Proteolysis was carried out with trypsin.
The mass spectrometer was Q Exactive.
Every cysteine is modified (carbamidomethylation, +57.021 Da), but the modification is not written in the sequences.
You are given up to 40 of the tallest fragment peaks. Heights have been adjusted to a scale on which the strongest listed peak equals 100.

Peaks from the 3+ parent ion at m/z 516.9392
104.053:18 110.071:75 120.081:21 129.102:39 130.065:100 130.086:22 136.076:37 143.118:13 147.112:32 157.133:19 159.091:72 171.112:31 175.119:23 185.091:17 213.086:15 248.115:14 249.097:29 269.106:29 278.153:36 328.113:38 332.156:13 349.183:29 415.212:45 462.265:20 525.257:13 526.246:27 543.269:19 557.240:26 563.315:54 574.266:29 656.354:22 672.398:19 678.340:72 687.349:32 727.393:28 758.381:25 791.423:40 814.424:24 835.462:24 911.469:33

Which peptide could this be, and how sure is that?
{"KEAMNLAIDTISSR": 0.99}

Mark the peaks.
  175.119 y1
  349.183 y3
  462.265 y4
  563.315 y5
  678.340 y6
  791.423 y7
  574.266 b5
  687.349 b6
  758.381 b7
  332.156 y3-NH3
  557.240 b5-NH3
  104.053 immonium M

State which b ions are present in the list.
b5, b6 and b7.